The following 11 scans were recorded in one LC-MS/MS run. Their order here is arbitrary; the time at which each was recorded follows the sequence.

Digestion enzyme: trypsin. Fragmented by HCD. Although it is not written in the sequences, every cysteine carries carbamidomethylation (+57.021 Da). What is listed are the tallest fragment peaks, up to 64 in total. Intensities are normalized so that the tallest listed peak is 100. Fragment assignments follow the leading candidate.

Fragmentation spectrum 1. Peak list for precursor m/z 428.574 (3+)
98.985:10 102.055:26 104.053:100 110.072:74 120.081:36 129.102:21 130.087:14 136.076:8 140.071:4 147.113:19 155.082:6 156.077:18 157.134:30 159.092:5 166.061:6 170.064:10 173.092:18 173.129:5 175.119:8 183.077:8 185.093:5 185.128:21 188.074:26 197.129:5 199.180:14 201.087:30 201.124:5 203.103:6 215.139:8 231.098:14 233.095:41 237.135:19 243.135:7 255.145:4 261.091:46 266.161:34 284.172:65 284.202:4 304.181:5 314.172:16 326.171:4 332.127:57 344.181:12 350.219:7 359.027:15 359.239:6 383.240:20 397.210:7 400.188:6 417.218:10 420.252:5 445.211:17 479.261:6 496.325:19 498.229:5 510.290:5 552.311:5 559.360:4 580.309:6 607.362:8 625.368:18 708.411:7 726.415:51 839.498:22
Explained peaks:
147.113  y1 +K
284.172  y2 +H
383.240  y3 +V
496.325  y4 +L
625.368  y5 +E
726.415  y6 +T
839.498  y7 +I
420.252  y7^2
261.091  b2 +ME
332.127  b3 +A
445.211  b4 +L
129.102  y1-H2O
130.087  y1-NH3
266.161  y2-H2O
607.362  y5-H2O
304.181  y5-H2O^2
708.411  y6-H2O
233.095  a2
417.218  a4
157.134  internal AL-CO
173.092  internal EA-CO
183.077  internal EA-H2O
185.128  internal AL
197.129  internal IT-H2O
201.087  internal EA
203.103  internal TE-CO
215.139  internal IT
231.098  internal TE
237.135  internal VH
243.135  internal EL
314.172  internal EAL
326.171  internal ITE-H2O
344.181  internal ITE
350.219  internal LVH
479.261  internal ELVH
102.055  imm. E
104.053  imm. M
110.072  imm. H
Peptide: MEALITELVHK (firm)
RT: 50.4 min

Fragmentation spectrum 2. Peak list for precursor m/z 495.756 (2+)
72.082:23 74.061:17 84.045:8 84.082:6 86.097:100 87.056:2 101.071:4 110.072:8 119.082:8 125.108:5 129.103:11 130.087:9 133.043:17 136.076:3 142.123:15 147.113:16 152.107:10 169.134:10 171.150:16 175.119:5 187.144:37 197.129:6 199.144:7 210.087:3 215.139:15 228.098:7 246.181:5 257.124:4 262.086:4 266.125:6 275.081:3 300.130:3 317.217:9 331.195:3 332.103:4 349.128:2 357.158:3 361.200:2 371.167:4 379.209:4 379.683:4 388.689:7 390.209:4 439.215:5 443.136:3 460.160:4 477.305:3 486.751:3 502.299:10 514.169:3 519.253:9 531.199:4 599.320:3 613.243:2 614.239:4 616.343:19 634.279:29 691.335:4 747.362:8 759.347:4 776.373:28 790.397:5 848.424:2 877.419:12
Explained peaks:
147.113  y1 +K
246.181  y2 +V
317.217  y3 +A
502.299  y5 +GQ
616.343  y6 +N
776.373  y7 +C
388.689  y7^2
877.419  y8 +T
439.215  y8^2
215.139  b2 +LT
129.103  y1-H2O
130.087  y1-NH3
599.320  y6-NH3
759.347  y7-NH3
197.129  b2-H2O
357.158  b3-H2O
187.144  a2
486.751  p-H2O^2
257.124  internal GQA
262.086  internal TC
275.081  internal CN
300.130  internal NGQ
332.103  internal CNG
371.167  internal NGQA
460.160  internal CNGQ
72.082  imm. V
74.061  imm. T
84.045  imm. Q-NH3
84.082  imm. K-NH3
86.097  imm. L/I
87.056  imm. N
101.071  imm. Q
133.043  imm. C(cam)
Peptide: LTCNGQAVK (firm)
Probably mixed in: GSTIDESQR (2+, m/z 496.74): y1 175.119, y3 390.209, y4 519.253, y5 634.279, y6 747.362
RT: 8.7 min

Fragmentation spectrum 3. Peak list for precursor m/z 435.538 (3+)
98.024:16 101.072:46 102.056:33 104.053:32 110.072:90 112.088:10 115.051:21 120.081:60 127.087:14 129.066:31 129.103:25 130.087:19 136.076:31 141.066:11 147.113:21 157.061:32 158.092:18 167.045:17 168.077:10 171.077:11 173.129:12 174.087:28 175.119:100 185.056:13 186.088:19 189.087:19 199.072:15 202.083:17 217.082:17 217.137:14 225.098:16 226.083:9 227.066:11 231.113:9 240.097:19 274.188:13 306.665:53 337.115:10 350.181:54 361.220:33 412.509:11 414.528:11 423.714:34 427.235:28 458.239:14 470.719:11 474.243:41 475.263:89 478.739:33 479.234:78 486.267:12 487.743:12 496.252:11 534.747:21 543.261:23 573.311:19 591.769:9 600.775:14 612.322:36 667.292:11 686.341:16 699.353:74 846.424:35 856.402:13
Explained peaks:
175.119  y1 +R
274.188  y2 +V
361.220  y3 +S
475.263  y4 +N
612.322  y5 +H
306.665  y5^2
699.353  y6 +S
350.181  y6^2
846.424  y7 +F
423.714  y7^2
487.743  y8^2 +Q
202.083  b2 +NS
158.092  y1-NH3
458.239  y4-NH3
478.739  y8-H2O^2
479.234  y8-NH3^2
543.261  y9-H2O^2
185.056  b2-NH3
174.087  a2
189.087  internal SE-CO
199.072  internal SE-H2O
217.082  internal SE
225.098  internal SH
101.072  imm. Q
102.056  imm. E
110.072  imm. H
112.088  imm. R-NH3
120.081  imm. F
Peptide: NSEQFSHNSVR (firm)
RT: 10.4 min

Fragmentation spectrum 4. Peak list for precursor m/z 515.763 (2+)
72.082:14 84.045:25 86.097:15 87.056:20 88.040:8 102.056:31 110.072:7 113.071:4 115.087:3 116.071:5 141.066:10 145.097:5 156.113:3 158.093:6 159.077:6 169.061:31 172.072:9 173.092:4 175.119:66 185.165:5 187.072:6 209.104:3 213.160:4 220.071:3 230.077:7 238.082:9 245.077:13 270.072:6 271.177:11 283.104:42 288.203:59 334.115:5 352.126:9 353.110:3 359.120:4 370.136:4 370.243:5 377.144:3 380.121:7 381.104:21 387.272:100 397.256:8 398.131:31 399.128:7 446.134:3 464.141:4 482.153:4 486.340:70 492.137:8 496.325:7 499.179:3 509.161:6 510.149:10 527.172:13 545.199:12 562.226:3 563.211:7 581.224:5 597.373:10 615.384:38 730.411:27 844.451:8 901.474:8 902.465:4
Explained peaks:
175.119  y1 +R
288.203  y2 +I
387.272  y3 +V
486.340  y4 +V
615.384  y5 +E
730.411  y6 +D
844.451  y7 +N
901.474  y8 +G
187.072  b2 +EG
158.093  y1-NH3
271.177  y2-NH3
370.243  y3-NH3
597.373  y5-H2O
169.061  b2-H2O
283.104  b3-H2O
398.131  b4-H2O
527.172  b5-H2O
102.056  a1
159.077  a2
172.072  internal GN
185.165  internal VI-CO
213.160  internal VI
230.077  internal ND
245.077  internal DE
359.120  internal NDE
72.082  imm. V
84.045  imm. E-H2O
86.097  imm. L/I
87.056  imm. N
88.040  imm. D
Peptide: EGNDEVVIR (firm)
RT: 18.6 min

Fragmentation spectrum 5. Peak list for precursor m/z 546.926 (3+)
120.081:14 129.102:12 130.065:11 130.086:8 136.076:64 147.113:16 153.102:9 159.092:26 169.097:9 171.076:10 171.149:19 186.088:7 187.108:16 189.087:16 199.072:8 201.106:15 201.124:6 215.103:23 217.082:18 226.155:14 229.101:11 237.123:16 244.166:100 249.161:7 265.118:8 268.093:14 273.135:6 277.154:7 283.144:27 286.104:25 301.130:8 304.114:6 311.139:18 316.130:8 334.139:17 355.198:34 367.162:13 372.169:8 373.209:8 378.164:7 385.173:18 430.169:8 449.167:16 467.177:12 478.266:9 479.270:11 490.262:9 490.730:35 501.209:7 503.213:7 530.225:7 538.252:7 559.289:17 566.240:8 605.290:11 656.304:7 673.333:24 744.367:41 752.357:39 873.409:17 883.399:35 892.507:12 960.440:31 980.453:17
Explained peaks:
147.113  y1 +K
244.166  y2 +P
373.209  y3 +E
187.108  y3^2
559.289  y4 +W
673.333  y5 +N
744.367  y6 +A
873.409  y7 +E
960.440  y8 +S
215.103  b2 +VD
566.240  b5 +STY
129.102  y1-H2O
130.086  y1-NH3
226.155  y2-H2O
355.198  y3-H2O
656.304  y5-NH3
385.173  b4-H2O
538.252  a5
171.076  internal ST-H2O
186.088  internal AN
189.087  internal ST
199.072  internal SE-H2O
201.124  internal LS
217.082  internal SE
237.123  internal TY-CO
249.161  internal YL-CO
265.118  internal TY
273.135  internal NW-CO
277.154  internal YL
286.104  internal DST-H2O
301.130  internal NW
304.114  internal DST
316.130  internal WE
372.169  internal ANW
430.169  internal NWE
467.177  internal DSTY
501.209  internal EANW
136.076  imm. Y
159.092  imm. W
Peptide: VDSTYLSEANWEPK (firm)
RT: 48.8 min

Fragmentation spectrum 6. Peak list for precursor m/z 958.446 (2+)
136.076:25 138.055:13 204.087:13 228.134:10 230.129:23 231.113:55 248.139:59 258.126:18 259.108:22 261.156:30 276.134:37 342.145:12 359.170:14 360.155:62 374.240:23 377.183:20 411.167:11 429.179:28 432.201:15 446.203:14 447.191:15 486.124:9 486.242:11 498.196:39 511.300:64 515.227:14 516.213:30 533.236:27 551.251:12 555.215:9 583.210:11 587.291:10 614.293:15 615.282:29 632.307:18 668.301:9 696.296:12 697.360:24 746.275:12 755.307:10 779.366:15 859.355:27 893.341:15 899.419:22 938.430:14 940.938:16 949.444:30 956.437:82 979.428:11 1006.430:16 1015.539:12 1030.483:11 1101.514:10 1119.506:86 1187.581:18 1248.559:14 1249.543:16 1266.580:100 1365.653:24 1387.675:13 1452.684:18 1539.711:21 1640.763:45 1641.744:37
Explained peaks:
261.156  y2 +NK
374.240  y3 +I
511.300  y4 +H
697.360  y6 +AD
899.419  y8 +SD
956.437  y9 +G
1119.506  y10 +Y
1266.580  y11 +F
1365.653  y12 +V
1452.684  y13 +S
1539.711  y14 +S
1640.763  y15 +T
276.134  b2 +QF
377.183  b3 +T
551.251  b5 +SS
938.430  y9-H2O
1101.514  y10-H2O
1248.559  y11-H2O
1249.543  y11-NH3
258.126  b2-H2O
259.108  b2-NH3
359.170  b3-H2O
360.155  b3-NH3
446.203  b4-H2O
447.191  b4-NH3
533.236  b5-H2O
632.307  b6-H2O
779.366  b7-H2O
248.139  a2
949.444  p-H2O^2
228.134  internal IN
136.076  imm. Y
Peptide: QFTSSVFYGSDADHINK (firm)
RT: 39.6 min

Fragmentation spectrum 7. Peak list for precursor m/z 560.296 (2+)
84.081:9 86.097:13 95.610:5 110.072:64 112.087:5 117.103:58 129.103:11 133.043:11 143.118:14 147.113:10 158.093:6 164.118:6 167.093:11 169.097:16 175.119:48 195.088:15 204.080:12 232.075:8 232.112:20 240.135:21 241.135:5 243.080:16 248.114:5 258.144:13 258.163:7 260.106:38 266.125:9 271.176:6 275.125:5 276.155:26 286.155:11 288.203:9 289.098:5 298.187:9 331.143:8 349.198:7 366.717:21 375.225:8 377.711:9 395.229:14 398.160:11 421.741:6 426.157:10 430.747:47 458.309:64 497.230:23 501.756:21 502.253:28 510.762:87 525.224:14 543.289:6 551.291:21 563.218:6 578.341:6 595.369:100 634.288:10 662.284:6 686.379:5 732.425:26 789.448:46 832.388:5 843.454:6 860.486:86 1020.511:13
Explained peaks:
175.119  y1 +R
288.203  y2 +I
458.309  y4 +GL
595.369  y5 +H
298.187  y5^2
732.425  y6 +H
366.717  y6^2
789.448  y7 +G
395.229  y7^2
860.486  y8 +A
430.747  y8^2
1020.511  y9 +C
510.762  y9^2
260.106  b2 +VC
331.143  b3 +A
525.224  b5 +GH
662.284  b6 +H
832.388  b8 +GL
158.093  y1-NH3
271.176  y2-NH3
578.341  y5-NH3
843.454  y8-NH3
502.253  y9-NH3^2
232.112  a2
497.230  a5
634.288  a6
551.291  p-H2O^2
167.093  internal GH-CO
195.088  internal GH
204.080  internal CA-CO
232.075  internal CA
266.125  internal AGH
275.125  internal HH
289.098  internal CAG
426.157  internal CAGH
86.097  imm. L/I
110.072  imm. H
112.087  imm. R-NH3
133.043  imm. C(cam)
Peptide: VCAGHHGLIR (firm)
RT: 9.4 min

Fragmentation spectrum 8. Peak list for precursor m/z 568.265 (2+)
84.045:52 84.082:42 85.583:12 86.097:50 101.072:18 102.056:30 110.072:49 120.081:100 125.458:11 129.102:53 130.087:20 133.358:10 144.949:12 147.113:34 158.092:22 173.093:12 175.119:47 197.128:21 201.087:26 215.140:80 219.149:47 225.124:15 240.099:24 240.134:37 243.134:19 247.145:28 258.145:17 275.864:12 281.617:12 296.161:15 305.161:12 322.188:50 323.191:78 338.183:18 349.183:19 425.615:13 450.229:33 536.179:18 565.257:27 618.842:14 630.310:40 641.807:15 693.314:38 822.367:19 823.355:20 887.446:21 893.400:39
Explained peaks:
175.119  y1 +R
349.183  y3 +SS
450.229  y4 +T
565.257  y5 +D
693.314  y6 +Q
822.367  y7 +E
893.400  y8 +A
243.134  b2 +EL
158.092  y1-NH3
225.124  b2-H2O
296.161  b3-H2O
102.056  a1
215.140  a2
84.045  imm. E-H2O
86.097  imm. L/I
101.072  imm. Q
Peptide: ELAEQDTSSR (firm)
RT: 9.6 min

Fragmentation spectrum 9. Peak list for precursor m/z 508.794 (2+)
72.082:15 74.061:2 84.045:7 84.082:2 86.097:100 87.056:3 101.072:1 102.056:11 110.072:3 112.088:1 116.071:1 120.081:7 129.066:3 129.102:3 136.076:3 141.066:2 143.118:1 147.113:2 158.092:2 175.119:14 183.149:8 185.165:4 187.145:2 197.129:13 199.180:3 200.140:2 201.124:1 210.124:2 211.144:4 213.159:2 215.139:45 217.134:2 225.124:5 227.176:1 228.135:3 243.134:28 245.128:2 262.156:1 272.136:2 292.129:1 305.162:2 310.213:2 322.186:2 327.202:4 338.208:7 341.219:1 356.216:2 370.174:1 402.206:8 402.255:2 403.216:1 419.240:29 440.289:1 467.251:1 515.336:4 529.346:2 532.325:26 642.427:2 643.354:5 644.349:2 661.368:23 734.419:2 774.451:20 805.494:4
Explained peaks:
175.119  y1 +R
322.186  y2 +F
419.240  y3 +P
532.325  y4 +L
661.368  y5 +E
774.451  y6 +L
243.134  b2 +EL
356.216  b3 +L
158.092  y1-NH3
305.162  y2-NH3
643.354  y5-H2O
225.124  b2-H2O
338.208  b3-H2O
467.251  b4-H2O
102.056  a1
215.139  a2
183.149  internal LP-CO
199.180  internal LL-CO
211.144  internal LP
217.134  internal PF-CO
227.176  internal LL
245.128  internal PF
84.045  imm. E-H2O
86.097  imm. L/I
112.088  imm. R-NH3
120.081  imm. F
Peptide: ELLELPFR (firm)
RT: 60.8 min

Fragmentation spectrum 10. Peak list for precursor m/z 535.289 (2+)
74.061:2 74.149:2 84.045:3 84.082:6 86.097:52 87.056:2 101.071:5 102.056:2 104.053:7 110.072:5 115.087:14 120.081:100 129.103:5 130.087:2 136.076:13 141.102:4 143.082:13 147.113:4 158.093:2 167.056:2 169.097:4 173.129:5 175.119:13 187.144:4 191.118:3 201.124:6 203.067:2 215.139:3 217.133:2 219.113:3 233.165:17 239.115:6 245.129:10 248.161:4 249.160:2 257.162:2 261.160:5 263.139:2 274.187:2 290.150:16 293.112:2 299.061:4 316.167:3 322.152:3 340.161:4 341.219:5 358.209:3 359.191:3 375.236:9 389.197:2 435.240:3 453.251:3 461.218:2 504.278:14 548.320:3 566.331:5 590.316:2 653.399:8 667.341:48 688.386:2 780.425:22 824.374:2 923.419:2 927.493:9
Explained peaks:
175.119  y1 +R
375.236  b3 +KVF
504.278  b4 +E
667.341  b5 +Y
780.425  b6 +I
158.093  y1-NH3
358.209  b3-NH3
293.112  internal EY
84.045  imm. E-H2O
84.082  imm. K-NH3
86.097  imm. L/I
102.056  imm. E
120.081  imm. F
136.076  imm. Y
Peptide: KVFEYIDR (good)
RT: 39.8 min

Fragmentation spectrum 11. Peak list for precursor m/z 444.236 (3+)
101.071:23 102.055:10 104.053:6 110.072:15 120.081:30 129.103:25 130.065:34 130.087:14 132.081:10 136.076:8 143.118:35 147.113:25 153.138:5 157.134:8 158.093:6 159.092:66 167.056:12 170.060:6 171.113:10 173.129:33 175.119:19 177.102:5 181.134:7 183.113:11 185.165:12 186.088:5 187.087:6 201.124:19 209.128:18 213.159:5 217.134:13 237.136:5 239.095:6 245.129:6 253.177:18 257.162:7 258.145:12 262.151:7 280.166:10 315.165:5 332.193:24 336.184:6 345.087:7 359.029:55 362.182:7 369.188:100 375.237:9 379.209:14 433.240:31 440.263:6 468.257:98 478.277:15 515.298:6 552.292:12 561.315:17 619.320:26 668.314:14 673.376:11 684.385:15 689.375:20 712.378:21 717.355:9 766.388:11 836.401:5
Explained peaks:
147.113  y1 +K
332.193  y3 +GQ
433.240  y4 +T
619.320  y5 +W
766.388  y6 +F
369.188  b3 +RPD
468.257  b4 +V
712.378  b6 +PF
129.103  y1-H2O
130.087  y1-NH3
257.162  y2-H2O
258.145  y2-NH3
315.165  y3-NH3
237.136  b2-NH3
440.263  a4
684.385  a6
158.093  internal GQ-CO
186.088  internal GQ
217.134  internal PF-CO
245.129  internal PF
101.071  imm. Q
120.081  imm. F
159.092  imm. W
Peptide: RPDVPFWTGQK (firm)
RT: 40.0 min